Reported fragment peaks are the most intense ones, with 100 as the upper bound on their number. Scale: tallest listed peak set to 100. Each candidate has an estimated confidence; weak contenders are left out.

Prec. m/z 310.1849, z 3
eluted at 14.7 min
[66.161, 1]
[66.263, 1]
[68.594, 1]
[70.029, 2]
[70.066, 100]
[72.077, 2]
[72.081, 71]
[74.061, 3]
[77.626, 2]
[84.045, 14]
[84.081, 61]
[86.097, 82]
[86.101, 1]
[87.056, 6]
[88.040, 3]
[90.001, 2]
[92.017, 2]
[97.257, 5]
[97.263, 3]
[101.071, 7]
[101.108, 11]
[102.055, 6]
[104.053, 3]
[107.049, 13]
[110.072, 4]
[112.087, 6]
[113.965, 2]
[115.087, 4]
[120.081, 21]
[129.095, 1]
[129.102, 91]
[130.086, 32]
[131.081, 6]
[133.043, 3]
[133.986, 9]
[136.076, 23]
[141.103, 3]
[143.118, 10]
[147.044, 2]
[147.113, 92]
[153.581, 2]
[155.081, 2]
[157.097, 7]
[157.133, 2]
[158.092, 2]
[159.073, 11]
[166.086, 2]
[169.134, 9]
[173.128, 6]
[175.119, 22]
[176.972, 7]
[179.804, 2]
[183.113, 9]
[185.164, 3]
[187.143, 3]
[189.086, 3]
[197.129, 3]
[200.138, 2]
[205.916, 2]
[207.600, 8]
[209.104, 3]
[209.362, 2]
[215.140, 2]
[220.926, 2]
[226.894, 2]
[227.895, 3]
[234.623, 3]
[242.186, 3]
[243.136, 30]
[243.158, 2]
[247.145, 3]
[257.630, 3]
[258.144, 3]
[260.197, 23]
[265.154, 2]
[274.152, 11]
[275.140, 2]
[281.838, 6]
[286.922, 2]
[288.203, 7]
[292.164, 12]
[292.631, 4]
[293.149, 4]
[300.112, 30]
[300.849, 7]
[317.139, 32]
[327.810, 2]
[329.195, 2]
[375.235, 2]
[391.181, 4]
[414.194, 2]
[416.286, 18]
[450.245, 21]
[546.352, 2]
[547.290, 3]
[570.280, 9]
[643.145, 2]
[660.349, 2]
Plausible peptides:
  C[Carbamidomethyl]RPVGVLK (high)
PTMs: carbamidomethylation on C1
Molecular formula: C40H73N13O10S
Share of listed intensity explained: 65%
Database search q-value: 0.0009
Assignments:
70.066  P immonium
72.081  V immonium
74.061  y1++
84.081  K-NH3 immonium
86.097  L/I immonium
101.108  K immonium
112.087  R-NH3 immonium
129.102  y1-H2O+
130.086  y1-NH3+
133.043  a1+
147.113  y1+
157.097  internal VG
159.073  b2++
169.134  internal PV-CO
197.129  internal PV
207.600  b3++
242.186  y2-H2O+
260.197  y2+
300.112  b2-NH3+
317.139  b2+
414.194  b3+
416.286  y4+
570.280  b5+

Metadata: The digesting enzyme was trypsin. The fragments were produced by HCD.